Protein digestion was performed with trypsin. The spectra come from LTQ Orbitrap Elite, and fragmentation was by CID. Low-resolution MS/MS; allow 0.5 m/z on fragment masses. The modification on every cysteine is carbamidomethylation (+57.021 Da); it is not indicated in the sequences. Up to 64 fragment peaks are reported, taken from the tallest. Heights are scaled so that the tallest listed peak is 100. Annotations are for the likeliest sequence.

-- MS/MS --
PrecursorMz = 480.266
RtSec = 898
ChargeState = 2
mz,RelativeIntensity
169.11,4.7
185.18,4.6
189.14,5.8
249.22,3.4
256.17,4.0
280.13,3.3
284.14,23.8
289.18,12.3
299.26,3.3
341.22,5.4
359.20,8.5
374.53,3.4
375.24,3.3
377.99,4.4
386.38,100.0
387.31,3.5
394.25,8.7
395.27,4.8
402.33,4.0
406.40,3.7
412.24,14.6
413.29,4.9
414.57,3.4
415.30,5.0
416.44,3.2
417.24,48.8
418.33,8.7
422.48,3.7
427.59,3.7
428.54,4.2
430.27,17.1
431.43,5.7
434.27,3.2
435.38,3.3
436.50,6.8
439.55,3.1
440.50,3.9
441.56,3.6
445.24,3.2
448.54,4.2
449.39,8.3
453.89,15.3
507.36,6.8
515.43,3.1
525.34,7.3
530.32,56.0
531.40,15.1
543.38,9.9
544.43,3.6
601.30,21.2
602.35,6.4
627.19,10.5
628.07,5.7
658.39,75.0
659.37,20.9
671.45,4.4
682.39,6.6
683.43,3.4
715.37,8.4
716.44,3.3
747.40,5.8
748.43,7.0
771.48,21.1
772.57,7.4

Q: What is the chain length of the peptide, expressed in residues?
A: 9 amino acid residues.

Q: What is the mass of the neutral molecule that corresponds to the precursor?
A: 958.517 Da [(m/z − 1.00728) × 2].

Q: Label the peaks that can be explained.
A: 289.18 y2, 417.24 y3, 530.32 y4, 601.30 y5, 658.39 y6, 771.48 y7, 386.38 y7^2+, 189.14 b2, 359.20 b4, 430.27 b5, 543.38 b6, 671.45 b7, 284.14 b3-18, 341.22 b4-18, 412.24 b5-18, 525.34 b6-18, 413.29 b5-18 M+1, 418.33 y3 M+1, 431.43 b5 M+1, 531.40 y4 M+1, 544.43 b6 M+1, 602.35 y5 M+1, 659.37 y6 M+1, 772.57 y7 M+1

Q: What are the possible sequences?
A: STLGALQNR
Assignment confidence: 0.99
Competing matches: none found

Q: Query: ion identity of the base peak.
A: It is y7^2+ at m/z 386.38: the last 7 residues (LGALQNR), charge 2+.